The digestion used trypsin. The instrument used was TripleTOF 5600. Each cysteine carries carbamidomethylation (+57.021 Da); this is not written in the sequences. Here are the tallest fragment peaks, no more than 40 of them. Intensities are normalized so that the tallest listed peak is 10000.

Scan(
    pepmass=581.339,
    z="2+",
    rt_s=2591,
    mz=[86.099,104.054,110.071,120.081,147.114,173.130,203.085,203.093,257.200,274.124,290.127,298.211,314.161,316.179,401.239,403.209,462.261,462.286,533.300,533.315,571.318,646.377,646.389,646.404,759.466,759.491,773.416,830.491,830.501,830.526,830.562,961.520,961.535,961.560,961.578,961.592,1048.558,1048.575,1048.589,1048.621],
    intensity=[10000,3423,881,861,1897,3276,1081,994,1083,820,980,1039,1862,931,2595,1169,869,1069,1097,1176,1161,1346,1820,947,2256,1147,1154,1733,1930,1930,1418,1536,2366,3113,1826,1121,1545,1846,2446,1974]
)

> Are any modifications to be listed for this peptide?
None.

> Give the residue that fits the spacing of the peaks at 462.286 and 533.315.
That is a gap of 71.029, so it matches alanine (A) (residue mass 71.037).

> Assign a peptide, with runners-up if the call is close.
ISMALLAMAIK
Confidence: 0.99
Alternative assignments: none close

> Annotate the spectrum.
immonium L/I = 86.099; immonium M = 104.054; y1 = 147.114; a2 = 173.130; int(MA) = 203.085; int(AMA) = 274.124; b3-H2O = 314.161; b4 = 403.209; y4 = 462.286; y5 = 533.315; y6 = 646.389; y7 = 759.491; y8 = 830.526; y9 = 961.560; y10 = 1048.589

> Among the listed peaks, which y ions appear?
y1, y4, y5, y6, y7, y8, y9 and y10.

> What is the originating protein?
Aspartokinase (ID875_07350, A0A927BK47), residues 76 to 86; it is shared, with other genes numbering 2.